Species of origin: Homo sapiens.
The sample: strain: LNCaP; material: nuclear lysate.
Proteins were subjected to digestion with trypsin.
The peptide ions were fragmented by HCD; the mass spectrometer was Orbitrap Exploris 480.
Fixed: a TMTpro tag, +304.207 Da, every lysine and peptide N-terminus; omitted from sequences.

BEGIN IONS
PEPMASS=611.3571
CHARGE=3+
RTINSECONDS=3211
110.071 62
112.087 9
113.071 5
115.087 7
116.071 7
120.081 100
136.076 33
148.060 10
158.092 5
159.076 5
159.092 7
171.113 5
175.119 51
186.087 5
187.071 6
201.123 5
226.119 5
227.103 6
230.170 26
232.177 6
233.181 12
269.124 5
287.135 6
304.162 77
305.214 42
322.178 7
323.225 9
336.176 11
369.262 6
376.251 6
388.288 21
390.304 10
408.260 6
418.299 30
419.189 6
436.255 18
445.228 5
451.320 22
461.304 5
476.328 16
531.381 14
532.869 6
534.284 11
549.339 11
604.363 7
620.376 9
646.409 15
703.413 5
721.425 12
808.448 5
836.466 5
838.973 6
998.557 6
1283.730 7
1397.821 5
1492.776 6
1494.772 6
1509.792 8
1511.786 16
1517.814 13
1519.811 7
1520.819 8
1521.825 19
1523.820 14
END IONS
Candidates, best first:
  MLATLFKDER	very strong
Modifications: only the fixed ones; Molecular formula: C70[13C]14H140N16[15N]4O22S; Theoretical neutral mass: 1831.0523 Da; Precursor error: -1.5 ppm; Share of listed intensity explained: 41%; Bonds covered: 8 of 9; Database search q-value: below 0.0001; Protein: COP9 signalosome complex subunit 4 (COPS4, Q9BT78); Taxon: Homo sapiens; Precursor neutral mass: 1831.049 Da
Peak annotations:
imm. R-NH3: 112.087
imm. F: 120.081
y1-NH3: 158.092
y1: 175.119
y2-NH3: 287.135
y2: 304.162
tag ion: 305.214
a1: 408.260
y3: 419.189
b1: 436.255
b2: 549.339
b3: 620.376
b4-H2O: 703.413
b4: 721.425
y5: 998.557
y8: 1283.730